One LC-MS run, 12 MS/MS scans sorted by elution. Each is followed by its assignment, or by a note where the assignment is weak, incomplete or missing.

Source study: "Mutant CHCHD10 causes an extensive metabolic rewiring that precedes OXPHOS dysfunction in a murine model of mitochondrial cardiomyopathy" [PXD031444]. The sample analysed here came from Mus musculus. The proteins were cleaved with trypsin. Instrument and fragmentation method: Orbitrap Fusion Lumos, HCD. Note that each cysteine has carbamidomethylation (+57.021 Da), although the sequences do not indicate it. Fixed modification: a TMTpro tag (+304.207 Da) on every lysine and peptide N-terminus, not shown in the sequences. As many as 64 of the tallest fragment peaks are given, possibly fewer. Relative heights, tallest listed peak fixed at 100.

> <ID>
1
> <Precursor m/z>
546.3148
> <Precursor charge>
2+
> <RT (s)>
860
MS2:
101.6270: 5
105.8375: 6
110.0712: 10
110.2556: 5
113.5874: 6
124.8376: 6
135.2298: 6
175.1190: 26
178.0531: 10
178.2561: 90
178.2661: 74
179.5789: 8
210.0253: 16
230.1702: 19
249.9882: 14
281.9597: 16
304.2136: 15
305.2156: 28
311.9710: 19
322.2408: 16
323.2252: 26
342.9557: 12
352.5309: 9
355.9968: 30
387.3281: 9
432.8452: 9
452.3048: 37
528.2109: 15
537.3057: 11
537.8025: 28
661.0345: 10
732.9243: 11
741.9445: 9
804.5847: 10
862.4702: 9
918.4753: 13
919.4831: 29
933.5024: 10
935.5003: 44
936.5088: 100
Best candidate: no confident match
Measured neutral mass: 1090.615 Da

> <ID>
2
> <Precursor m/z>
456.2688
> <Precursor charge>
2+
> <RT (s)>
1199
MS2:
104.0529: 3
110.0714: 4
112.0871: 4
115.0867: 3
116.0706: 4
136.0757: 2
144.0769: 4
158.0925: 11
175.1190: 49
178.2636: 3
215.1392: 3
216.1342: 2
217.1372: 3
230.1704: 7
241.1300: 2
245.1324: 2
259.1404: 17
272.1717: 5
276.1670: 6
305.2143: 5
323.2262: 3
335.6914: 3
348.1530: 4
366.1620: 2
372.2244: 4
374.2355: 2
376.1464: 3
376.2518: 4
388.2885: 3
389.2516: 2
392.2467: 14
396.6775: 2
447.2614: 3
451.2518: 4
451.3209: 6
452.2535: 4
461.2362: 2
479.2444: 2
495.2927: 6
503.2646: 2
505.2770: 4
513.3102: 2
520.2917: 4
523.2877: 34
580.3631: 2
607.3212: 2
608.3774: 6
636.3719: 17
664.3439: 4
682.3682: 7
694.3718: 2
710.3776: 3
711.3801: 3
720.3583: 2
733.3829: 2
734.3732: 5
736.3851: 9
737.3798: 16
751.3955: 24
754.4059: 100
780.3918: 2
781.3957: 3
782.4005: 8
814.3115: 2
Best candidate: unassigned
Measured neutral mass: 910.523 Da

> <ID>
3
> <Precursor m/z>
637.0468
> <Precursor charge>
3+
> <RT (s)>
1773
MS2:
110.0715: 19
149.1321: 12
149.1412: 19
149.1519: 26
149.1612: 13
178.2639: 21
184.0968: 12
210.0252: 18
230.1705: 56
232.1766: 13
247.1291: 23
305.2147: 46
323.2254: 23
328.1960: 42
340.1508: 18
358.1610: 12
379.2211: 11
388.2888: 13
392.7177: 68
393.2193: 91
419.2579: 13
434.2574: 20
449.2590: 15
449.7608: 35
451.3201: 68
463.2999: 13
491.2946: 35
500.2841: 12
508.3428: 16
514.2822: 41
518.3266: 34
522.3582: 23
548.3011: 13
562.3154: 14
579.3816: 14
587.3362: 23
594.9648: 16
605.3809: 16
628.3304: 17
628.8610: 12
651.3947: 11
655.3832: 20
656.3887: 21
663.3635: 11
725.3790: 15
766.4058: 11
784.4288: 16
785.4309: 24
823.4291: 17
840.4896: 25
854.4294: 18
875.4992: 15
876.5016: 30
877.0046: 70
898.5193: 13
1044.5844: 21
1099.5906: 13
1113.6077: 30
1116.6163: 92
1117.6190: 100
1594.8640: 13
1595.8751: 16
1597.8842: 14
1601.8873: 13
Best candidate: not identified
Measured neutral mass: 1908.119 Da

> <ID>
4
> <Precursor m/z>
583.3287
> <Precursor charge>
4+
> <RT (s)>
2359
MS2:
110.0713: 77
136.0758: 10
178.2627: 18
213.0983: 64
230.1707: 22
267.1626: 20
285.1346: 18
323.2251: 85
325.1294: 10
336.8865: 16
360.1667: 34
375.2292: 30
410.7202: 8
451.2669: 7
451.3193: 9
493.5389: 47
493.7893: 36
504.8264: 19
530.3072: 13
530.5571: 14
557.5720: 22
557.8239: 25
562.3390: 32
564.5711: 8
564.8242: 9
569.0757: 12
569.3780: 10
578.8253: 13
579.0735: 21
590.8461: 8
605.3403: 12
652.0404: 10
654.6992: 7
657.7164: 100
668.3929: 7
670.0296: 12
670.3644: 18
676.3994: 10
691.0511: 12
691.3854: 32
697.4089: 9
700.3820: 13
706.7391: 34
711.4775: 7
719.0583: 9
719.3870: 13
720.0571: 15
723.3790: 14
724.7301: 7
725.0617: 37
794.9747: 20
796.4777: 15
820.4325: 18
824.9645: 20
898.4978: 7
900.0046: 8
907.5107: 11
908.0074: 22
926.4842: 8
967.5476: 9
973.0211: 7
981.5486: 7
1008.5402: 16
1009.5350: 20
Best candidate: none found
Measured neutral mass: 2329.286 Da

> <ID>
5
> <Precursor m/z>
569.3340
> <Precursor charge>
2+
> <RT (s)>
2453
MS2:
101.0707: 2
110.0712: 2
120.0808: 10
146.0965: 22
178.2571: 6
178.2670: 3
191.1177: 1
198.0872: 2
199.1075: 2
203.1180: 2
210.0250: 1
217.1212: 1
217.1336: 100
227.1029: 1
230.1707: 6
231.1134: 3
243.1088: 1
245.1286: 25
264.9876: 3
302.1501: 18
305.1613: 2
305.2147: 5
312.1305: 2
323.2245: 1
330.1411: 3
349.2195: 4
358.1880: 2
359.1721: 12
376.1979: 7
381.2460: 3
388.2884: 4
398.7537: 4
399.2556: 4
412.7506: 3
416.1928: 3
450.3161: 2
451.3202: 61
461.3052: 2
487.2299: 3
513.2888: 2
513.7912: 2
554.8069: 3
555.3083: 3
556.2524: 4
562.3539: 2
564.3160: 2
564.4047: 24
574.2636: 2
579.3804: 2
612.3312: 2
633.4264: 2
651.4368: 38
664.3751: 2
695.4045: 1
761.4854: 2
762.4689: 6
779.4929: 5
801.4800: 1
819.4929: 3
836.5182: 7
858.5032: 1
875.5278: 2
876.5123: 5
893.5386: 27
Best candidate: no reliable match
Measured neutral mass: 1136.653 Da

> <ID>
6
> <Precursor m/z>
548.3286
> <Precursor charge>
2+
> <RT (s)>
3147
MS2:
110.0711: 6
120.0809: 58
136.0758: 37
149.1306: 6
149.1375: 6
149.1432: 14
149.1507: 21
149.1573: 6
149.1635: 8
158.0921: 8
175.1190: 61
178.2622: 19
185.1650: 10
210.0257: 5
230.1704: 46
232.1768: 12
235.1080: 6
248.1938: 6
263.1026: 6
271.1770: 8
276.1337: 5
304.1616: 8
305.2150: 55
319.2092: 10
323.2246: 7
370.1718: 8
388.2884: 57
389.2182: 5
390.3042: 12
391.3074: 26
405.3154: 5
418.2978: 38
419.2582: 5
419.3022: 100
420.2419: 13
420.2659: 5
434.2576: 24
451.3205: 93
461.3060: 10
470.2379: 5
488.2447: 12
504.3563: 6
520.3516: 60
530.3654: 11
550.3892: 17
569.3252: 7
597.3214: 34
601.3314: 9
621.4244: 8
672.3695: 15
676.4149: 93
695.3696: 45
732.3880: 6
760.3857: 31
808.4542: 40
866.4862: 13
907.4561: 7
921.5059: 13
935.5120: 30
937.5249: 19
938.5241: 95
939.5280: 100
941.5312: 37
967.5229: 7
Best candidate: DGAFLIR 20%; else DGAFLLR 5%
The I/L forms fit the peaks equally well.
Measured neutral mass: 1094.643 Da
Peaks accounted for under the best match:
imm F: 120.0809
y1-17: 158.0921
y1: 175.1190
y2-17: 271.1770
int. GAF: 276.1337
whole tag: 305.2150
int. GAFL: 389.2182
b1: 420.2419
y6: 676.4149
b4: 695.3696
b5: 808.4542

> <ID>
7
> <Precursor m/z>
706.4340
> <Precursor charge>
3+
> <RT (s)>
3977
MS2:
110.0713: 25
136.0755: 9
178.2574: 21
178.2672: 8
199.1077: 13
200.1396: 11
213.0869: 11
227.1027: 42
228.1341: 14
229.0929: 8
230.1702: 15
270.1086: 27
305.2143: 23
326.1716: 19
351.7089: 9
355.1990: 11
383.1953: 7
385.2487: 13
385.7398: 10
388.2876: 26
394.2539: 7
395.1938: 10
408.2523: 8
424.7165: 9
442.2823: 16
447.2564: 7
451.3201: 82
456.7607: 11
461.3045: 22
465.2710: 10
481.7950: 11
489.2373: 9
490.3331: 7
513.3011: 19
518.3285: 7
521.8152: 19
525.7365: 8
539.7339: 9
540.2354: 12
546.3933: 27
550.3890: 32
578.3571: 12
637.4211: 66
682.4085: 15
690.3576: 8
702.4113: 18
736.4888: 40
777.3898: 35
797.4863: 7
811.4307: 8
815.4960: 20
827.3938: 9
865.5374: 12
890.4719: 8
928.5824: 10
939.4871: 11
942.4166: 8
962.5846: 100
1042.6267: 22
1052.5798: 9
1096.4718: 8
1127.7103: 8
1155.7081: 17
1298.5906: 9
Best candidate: unassigned
Measured neutral mass: 2116.280 Da

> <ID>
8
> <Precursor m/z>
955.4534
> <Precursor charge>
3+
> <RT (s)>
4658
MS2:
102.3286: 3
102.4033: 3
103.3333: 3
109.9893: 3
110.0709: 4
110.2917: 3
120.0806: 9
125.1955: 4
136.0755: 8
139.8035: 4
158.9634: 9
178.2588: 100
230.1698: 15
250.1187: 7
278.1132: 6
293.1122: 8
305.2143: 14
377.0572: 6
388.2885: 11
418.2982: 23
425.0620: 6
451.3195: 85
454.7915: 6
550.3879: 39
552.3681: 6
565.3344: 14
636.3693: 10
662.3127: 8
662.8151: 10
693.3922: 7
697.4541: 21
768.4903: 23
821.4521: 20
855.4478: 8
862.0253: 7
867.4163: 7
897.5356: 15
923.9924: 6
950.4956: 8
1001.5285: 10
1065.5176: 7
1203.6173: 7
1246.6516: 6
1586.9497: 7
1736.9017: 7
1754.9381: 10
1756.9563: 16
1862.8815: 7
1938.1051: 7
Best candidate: unidentified
Measured neutral mass: 2863.338 Da

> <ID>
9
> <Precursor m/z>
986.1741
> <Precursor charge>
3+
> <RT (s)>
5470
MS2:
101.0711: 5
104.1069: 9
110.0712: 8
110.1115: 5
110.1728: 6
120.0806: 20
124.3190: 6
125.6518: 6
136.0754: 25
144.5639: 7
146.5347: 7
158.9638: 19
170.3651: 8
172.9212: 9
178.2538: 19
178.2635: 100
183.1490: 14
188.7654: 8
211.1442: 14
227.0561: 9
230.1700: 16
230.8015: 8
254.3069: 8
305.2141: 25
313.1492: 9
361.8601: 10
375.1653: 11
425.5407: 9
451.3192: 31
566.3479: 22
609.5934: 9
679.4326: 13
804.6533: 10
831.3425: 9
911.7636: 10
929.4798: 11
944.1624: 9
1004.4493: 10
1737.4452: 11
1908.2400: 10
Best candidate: not identified
Measured neutral mass: 2955.500 Da

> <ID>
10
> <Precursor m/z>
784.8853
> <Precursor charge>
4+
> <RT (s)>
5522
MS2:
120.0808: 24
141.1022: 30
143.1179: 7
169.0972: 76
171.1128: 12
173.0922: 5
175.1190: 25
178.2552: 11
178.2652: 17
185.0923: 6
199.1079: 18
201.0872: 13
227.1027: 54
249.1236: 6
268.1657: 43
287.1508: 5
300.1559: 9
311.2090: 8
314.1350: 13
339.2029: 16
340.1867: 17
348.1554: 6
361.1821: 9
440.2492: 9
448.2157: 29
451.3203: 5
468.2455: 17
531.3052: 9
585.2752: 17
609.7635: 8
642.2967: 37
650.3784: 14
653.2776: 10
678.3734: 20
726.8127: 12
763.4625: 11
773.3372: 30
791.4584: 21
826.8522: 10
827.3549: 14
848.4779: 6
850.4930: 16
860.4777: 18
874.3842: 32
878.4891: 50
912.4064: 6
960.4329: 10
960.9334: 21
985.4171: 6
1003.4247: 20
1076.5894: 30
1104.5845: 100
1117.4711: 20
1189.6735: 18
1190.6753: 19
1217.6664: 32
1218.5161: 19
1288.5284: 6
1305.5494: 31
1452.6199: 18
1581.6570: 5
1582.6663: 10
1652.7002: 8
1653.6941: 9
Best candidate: unidentified
Measured neutral mass: 3135.512 Da
Seems to contain ions of: LNFLSPELPAVAEFSTNETMGHSADR, charge 4, m/z 785.14; its peaks: y1 175.1190, y3 361.1821, y4 448.2157, y5 585.2752, y6 642.2967, y7 773.3372, y8 874.3842, y9 1003.4247, y10 1117.4711, y11 1218.5161, y12 1305.5494, y13 1452.6199, y14 1581.6570, y15 1652.7002

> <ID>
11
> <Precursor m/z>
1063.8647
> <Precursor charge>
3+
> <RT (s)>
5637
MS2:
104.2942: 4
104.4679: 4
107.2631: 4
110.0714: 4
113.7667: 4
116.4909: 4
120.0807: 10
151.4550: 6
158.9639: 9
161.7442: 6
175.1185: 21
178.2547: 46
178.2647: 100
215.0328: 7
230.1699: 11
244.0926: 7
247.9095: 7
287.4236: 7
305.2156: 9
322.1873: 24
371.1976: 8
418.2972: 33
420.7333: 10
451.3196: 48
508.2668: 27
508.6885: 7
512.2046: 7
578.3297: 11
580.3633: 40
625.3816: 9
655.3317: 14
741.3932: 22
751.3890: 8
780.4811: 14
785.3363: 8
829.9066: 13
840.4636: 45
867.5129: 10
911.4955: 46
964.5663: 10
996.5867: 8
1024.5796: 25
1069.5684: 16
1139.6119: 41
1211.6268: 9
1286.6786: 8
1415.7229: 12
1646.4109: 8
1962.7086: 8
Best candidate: no confident match
Measured neutral mass: 3188.572 Da

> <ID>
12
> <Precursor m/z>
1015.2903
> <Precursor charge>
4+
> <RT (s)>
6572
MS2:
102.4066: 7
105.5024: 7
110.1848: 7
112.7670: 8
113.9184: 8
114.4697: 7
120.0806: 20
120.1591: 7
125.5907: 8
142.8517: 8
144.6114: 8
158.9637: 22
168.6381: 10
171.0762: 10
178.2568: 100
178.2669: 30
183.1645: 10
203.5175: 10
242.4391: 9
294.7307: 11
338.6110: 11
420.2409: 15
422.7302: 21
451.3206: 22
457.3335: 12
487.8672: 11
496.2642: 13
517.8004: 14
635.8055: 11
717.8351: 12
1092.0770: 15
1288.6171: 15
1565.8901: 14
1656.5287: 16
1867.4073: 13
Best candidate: none found
Measured neutral mass: 4057.132 Da